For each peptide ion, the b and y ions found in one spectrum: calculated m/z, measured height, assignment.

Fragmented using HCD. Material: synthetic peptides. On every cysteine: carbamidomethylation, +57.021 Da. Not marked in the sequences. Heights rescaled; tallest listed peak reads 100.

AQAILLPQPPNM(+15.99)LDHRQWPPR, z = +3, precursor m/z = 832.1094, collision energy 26
'175.119' '4' (y(1)+); '200.103' '14' (b(2)+)
'271.140' '23' (b(3)+); '384.224' '14' (b(4)+)
'497.308' '14' (b(5)+); '610.392' '9' (b(6)+)
'830.412' '9' (y(13)++); '894.442' '3' (y(14)++)
'942.968' '100' (y(15)++); '976.522' '11' (y(7)+)
'999.510' '21' (y(16)++); '1056.052' '28' (y(17)++)
'1112.594' '8' (y(18)++); '1148.113' '9' (y(19)++)

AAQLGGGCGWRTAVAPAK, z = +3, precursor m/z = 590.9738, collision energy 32
'143.081' '13' (b(2)+); '147.113' '18' (y(1)+)
'218.150' '5' (y(2)+); '271.140' '30' (b(3)+)
'315.203' '38' (y(3)+); '384.224' '3' (b(4)+)
'386.240' '12' (y(4)+); '407.251' '1' (y(8)++)
'485.308' '2' (y(5)+); '498.267' '1' (b(6)+)
'500.290' '1' (y(9)++); '528.801' '4' (y(10)++)
'557.764' '1' (b(11)++); '608.816' '4' (y(11)++)
'637.327' '8' (y(12)++); '665.838' '19' (y(13)++)
'693.341' '1' (b(14)++); '694.349' '100' (y(14)++)
'750.891' '48' (y(15)++); '814.920' '6' (y(16)++)

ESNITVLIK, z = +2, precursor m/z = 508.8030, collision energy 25
'147.113' '40' (y(1)+); '217.082' '6' (b(2)+)
'260.197' '13' (y(2)+); '331.125' '6' (b(3)+)
'373.281' '16' (y(3)+); '400.766' '5' (y(7)++)
'472.349' '22' (y(4)+); '573.397' '100' (y(5)+)
'686.481' '14' (y(6)+); '800.524' '19' (y(7)+)
'887.556' '4' (y(8)+)

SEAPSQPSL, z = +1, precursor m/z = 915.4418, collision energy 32
'217.082' '22' (b(2)+); '219.134' '27' (y(2)+)
'288.119' '33' (b(3)+); '316.187' '100' (y(3)+)
'385.172' '17' (b(4)+); '444.245' '10' (y(4)+)
'472.204' '9' (b(5)+); '531.277' '2' (y(5)+)
'600.262' '41' (b(6)+); '628.330' '80' (y(6)+)
'697.315' '4' (b(7)+); '699.367' '26' (y(7)+)

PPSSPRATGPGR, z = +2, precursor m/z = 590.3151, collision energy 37
'175.119' '35' (y(1)+); '195.113' '16' (b(2)+)
'369.177' '21' (b(4)+); '406.230' '20' (y(8)++)
'493.262' '14' (y(10)++); '541.789' '100' (y(11)++)
'558.299' '27' (y(6)+); '794.416' '41' (b(8)+)
'851.437' '12' (b(9)+); '1005.511' '20' (b(11)+)

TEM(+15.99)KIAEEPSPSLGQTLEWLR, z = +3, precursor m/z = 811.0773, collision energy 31
'175.119' '38' (y(1)+); '231.098' '17' (b(2)+)
'288.203' '14' (y(2)+); '474.282' '19' (y(3)+)
'474.721' '7' (b(8)++); '523.247' '7' (b(9)++)
'603.325' '27' (y(4)+); '619.312' '18' (b(5)+)
'650.356' '51' (y(11)++); '690.349' '12' (b(6)+)
'693.872' '9' (y(12)++); '715.348' '6' (b(13)++)
'716.409' '36' (y(5)+); '742.399' '10' (y(13)++)
'817.457' '37' (y(6)+); '819.392' '13' (b(7)+)
'858.411' '7' (b(16)++); '945.515' '26' (y(7)+)
'948.434' '23' (b(8)+); '1002.537' '100' (y(8)+)
'1115.621' '20' (y(9)+); '1132.519' '11' (b(10)+)
'1202.653' '17' (y(10)+); '1299.706' '24' (y(11)+)
'1386.738' '8' (y(12)+)

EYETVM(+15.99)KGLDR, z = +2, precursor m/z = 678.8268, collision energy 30
'175.119' '69' (y(1)+); '290.146' '15' (y(2)+)
'293.113' '54' (b(2)+); '368.195' '11' (y(6)++)
'403.230' '6' (y(3)+); '417.729' '12' (y(7)++)
'422.156' '26' (b(3)+); '460.251' '96' (y(4)+)
'468.253' '73' (y(8)++); '523.203' '20' (b(4)+)
'532.774' '65' (y(9)++); '588.346' '67' (y(5)+)
'614.306' '72' (y(10)++); '622.272' '6' (b(5)+)
'735.382' '100' (y(6)+); '769.307' '4' (b(6)+)
'834.450' '50' (y(7)+); '935.498' '86' (y(8)+)
'1064.541' '52' (y(9)+); '1182.535' '13' (b(10)+)

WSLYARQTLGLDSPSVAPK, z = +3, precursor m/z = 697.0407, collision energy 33
'147.113' '19' (y(1)+); '244.166' '100' (y(2)+)
'274.119' '26' (b(2)+); '299.682' '10' (y(6)++)
'315.203' '37' (y(3)+); '387.203' '4' (b(3)+)
'414.271' '5' (y(4)+); '453.235' '4' (b(7)++)
'501.303' '4' (y(5)+); '598.356' '32' (y(6)+)
'685.388' '36' (y(7)+); '734.910' '6' (y(14)++)
'770.428' '22' (y(15)++); '794.910' '6' (b(14)++)
'800.415' '38' (y(8)+); '851.960' '37' (y(16)++)
'905.463' '4' (b(7)+); '908.502' '44' (y(17)++)
'913.499' '9' (y(9)+); '952.018' '51' (y(18)++)
'970.520' '38' (y(10)+); '1006.510' '9' (b(8)+)
'1083.604' '6' (y(11)+); '1119.595' '5' (b(9)+)
'1176.616' '11' (b(10)+)

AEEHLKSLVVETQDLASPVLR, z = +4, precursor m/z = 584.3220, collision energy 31
'175.119' '19' (y(1)+); '201.087' '5' (b(2)+)
'242.666' '43' (y(4)++); '286.182' '18' (y(5)++)
'288.203' '9' (y(2)+); '330.130' '2' (b(3)+)
'387.271' '15' (y(3)+); '435.756' '3' (y(8)++)
'454.745' '5' (b(8)++); '467.188' '6' (b(4)+)
'484.324' '98' (y(4)+); '504.280' '15' (b(9)++)
'527.270' '6' (b(14)+++); '553.814' '12' (b(10)++)
'571.356' '91' (y(5)+); '580.273' '14' (b(5)+)
'618.335' '26' (b(11)++); '642.393' '100' (y(6)+)
'668.859' '15' (b(12)++); '708.367' '6' (b(6)+)
'732.888' '8' (b(13)++); '755.477' '9' (y(7)+)
'770.441' '4' (y(14)++); '790.402' '85' (b(14)++)
'795.400' '4' (b(7)+); '846.944' '5' (b(15)++)
'870.504' '11' (y(8)+); '908.484' '7' (b(8)+)
'1007.552' '15' (b(9)+); '1106.620' '12' (b(10)+)
'1235.663' '7' (b(11)+)

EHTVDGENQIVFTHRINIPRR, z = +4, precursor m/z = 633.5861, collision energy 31
'175.119' '26' (y(1)+); '214.640' '1' (y(3)++)
'267.109' '64' (b(2)+); '368.156' '12' (b(3)+)
'384.662' '2' (b(7)++); '388.235' '1' (y(9)+++)
'428.273' '5' (y(3)+); '437.258' '5' (y(10)+++)
'441.683' '9' (b(8)++); '462.796' '1' (y(7)++)
'467.225' '2' (b(4)+); '470.281' '13' (y(11)+++)
'505.712' '10' (b(9)++); '507.976' '6' (y(12)+++)
'531.326' '7' (y(8)++); '550.662' '2' (y(13)+++)
'581.849' '12' (y(9)++); '582.252' '5' (b(5)+)
'588.676' '7' (y(14)+++); '631.690' '3' (y(15)+++)
'639.273' '3' (b(6)+); '650.698' '25' (y(16)+++)
'655.384' '57' (y(10)++); '689.040' '32' (y(17)+++)
'704.918' '100' (y(11)++); '722.063' '23' (y(18)+++)
'755.745' '57' (y(19)+++); '761.460' '35' (y(12)++)
'768.316' '12' (b(7)+); '786.409' '2' (b(20)+++)
'825.489' '8' (y(13)++); '882.359' '4' (b(8)+)
'975.543' '2' (y(16)++); '1010.417' '10' (b(9)+)
'1033.056' '9' (y(17)++); '1123.501' '2' (b(10)+)

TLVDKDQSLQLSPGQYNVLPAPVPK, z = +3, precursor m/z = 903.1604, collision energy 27
'147.113' '7' (y(1)+); '215.139' '32' (b(2)+)
'244.166' '57' (y(2)+); '314.207' '9' (b(3)+)
'429.234' '4' (b(4)+); '440.287' '19' (y(4)+)
'444.227' '3' (b(8)++); '500.769' '4' (b(9)++)
'511.324' '3' (y(5)+); '564.798' '19' (b(10)++)
'608.377' '72' (y(6)+); '621.340' '7' (b(11)++)
'664.856' '6' (b(12)++); '672.356' '5' (b(6)+)
'690.388' '100' (y(13)++); '721.461' '36' (y(7)+)
'733.904' '27' (y(14)++); '800.415' '10' (b(7)+)
'820.529' '9' (y(8)+); '887.447' '15' (b(8)+)
'887.455' '15' (b(16)++); '934.572' '28' (y(9)+)
'944.476' '5' (b(17)++); '994.010' '5' (b(18)++)
'1000.531' '21' (b(9)+); '1097.635' '19' (y(10)+)
'1128.589' '20' (b(10)+); '1241.674' '12' (b(11)+)
'1282.715' '11' (y(12)+); '1328.706' '25' (b(12)+)
'1379.768' '61' (y(13)+); '1466.800' '17' (y(14)+)

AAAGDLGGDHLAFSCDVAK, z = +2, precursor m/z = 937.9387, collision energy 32
'143.081' '48' (b(2)+); '147.113' '70' (y(1)+)
'214.119' '23' (b(3)+); '218.150' '76' (y(2)+)
'317.218' '47' (y(3)+); '386.167' '56' (b(5)+)
'432.245' '42' (y(4)+); '499.251' '29' (b(6)+)
'592.276' '15' (y(5)+); '660.306' '14' (y(12)++)
'679.308' '72' (y(6)+); '688.817' '32' (y(13)++)
'728.321' '21' (b(9)+); '745.359' '50' (y(14)++)
'779.833' '19' (b(16)++); '802.872' '14' (y(15)++)
'826.376' '58' (y(7)+); '831.383' '52' (y(16)++)
'865.380' '60' (b(10)+); '866.902' '59' (y(17)++)
'897.413' '100' (y(8)+); '902.420' '24' (y(18)++)
'978.464' '61' (b(11)+); '1010.498' '39' (y(9)+)
'1049.501' '57' (b(12)+); '1147.556' '33' (y(10)+)
'1196.569' '23' (b(13)+); '1319.605' '26' (y(12)+)
'1376.626' '85' (y(13)+); '1489.710' '20' (y(14)+)
'1558.659' '45' (b(16)+); '1657.728' '25' (b(17)+)